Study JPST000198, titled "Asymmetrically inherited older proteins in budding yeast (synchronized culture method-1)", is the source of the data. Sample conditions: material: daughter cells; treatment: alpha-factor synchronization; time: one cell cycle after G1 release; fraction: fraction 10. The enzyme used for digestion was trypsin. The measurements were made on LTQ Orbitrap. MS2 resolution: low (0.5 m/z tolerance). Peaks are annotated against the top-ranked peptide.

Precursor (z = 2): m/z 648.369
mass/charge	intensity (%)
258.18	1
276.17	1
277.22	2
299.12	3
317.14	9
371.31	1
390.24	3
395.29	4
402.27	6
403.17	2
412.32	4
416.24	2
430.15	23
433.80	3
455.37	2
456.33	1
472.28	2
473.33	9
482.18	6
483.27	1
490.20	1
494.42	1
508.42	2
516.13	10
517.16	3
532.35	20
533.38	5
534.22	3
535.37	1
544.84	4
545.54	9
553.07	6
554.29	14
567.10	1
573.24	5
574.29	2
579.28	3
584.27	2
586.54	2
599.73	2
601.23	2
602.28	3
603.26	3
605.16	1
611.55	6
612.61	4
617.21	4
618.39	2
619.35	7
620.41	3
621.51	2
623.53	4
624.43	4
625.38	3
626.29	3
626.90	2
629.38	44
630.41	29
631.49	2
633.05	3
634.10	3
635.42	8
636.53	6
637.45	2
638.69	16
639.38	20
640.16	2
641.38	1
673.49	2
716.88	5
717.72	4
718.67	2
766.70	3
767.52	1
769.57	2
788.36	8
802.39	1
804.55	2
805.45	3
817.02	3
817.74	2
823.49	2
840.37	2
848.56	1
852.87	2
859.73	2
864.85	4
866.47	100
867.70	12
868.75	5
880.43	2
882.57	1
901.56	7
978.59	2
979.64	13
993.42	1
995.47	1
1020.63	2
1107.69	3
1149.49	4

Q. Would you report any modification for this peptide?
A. Yes, it bears a heavy SILAC label on K11.

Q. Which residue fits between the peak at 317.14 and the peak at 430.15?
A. They sit 113.01 apart, and that matches leucine or isoleucine (L/I) (residue mass 113.08).

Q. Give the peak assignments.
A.
299.12 → b3-H2O
317.14 → b3
395.29 → y3
402.27 → a4
412.32 → b4-H2O
430.15 → b4
433.80 → y7++
545.54 → y9-H2O++
554.29 → y9++
624.43 → y5-NH3
639.38 → precursor-H2O++
866.47 → y7
901.56 → b8
979.64 → y8
1107.69 → y9

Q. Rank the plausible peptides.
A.
* STQIPQFVLEK[Label:13C(6)]: 99%